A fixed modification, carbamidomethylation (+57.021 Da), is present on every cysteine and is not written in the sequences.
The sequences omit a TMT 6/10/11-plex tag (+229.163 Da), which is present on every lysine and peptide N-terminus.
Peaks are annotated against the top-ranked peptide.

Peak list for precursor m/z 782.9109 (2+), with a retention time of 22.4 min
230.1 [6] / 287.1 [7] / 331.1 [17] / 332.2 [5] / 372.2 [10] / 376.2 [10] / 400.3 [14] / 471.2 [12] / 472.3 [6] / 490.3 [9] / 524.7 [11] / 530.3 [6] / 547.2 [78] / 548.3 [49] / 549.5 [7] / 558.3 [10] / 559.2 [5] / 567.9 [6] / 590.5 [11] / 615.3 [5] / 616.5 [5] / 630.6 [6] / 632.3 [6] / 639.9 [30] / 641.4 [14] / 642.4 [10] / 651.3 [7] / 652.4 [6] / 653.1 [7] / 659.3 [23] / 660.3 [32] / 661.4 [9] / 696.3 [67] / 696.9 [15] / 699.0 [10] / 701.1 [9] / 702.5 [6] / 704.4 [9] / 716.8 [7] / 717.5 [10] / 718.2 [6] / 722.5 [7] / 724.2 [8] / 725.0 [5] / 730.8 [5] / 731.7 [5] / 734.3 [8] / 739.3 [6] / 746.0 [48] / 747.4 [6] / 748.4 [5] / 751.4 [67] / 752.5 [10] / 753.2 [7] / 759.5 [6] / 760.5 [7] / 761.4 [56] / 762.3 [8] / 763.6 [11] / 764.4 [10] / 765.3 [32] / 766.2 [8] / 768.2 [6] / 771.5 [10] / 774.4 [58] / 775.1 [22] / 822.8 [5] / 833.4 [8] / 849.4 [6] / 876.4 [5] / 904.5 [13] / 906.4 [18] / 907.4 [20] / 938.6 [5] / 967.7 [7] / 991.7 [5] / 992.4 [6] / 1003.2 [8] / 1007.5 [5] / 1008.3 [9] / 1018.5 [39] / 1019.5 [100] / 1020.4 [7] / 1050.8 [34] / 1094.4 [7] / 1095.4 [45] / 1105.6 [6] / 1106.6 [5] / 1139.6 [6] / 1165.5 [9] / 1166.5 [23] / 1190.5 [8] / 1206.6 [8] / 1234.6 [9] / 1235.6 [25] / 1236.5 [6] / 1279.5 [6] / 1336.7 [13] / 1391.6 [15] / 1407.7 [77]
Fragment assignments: y5 at 547.2, b8 at 1018.5, y12++ at 639.9, b5 at 659.3, y8 at 906.4, y3 at 331.1, b5-H2O at 641.4, b2 at 400.3, b3 at 471.2, b4 at 558.3, a2 at 372.2, b10 at 1234.6, y11 at 1165.5, b1 at 287.1, y10 at 1094.4, a4 at 530.3, b9 at 1105.6, y9 at 1007.5
Top hit: GLASTPFDSEGVR (confident)
Modified residues: only the fixed ones
Bonds covered: 8 of 12
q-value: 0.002
Neutral mass: 1563.807 Da
Residues whose order the peaks leave open: P6-D8, G11-R13

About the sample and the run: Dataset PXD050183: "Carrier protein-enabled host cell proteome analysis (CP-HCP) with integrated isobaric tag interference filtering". Sample species: Escherichia coli. Peptides were produced with trypsin as the protease. Which instrument and fragmentation? Orbitrap Fusion and CID. MS2 resolution: low (0.5 m/z tolerance).